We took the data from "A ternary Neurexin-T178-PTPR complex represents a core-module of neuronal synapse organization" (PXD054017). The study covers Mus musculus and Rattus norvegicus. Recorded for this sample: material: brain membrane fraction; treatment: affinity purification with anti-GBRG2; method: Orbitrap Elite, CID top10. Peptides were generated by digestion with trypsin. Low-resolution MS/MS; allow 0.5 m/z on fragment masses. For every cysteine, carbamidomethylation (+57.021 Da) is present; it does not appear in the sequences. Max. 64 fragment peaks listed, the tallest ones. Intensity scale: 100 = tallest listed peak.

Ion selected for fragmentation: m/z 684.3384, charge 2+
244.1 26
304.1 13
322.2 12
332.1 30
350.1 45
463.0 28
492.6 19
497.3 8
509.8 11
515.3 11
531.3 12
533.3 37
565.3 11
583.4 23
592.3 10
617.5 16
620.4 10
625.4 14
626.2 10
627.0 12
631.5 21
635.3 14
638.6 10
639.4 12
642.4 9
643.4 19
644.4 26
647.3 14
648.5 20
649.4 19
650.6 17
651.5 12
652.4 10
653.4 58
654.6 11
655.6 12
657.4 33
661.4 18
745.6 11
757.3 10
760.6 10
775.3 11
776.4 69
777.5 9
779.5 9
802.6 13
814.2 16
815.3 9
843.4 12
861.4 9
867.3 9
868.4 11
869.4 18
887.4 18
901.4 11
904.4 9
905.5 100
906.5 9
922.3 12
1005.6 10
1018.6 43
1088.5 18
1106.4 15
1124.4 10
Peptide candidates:
- (fo)-SSFLEDKSTTPK - 80%
- S(fo)SFLEDKSTTPK - 10%
Protein match: Microtubule-associated protein 1A (Map1a, Q9QYR6)
Location: 1561-1572
Species: Mus musculus
Neutral mass: 1366.662 Da
Peak labels for the first candidate: y8 (905.5), y7 (776.4), b3 (350.1), y9 (1018.6), y5 (533.3), b3-H2O (332.1), y6-NH3 (644.4), y2 (244.1), y10++ (583.4), y6 (661.4), y8-H2O (887.4), b10-H2O (1106.4), a3 or y6-H2O++ (322.2), y11++ (627.0), b8 (922.3), y9++ (509.8), b5 (592.3), b8-H2O (904.4), y7 isotope (777.5), y8 isotope (906.5)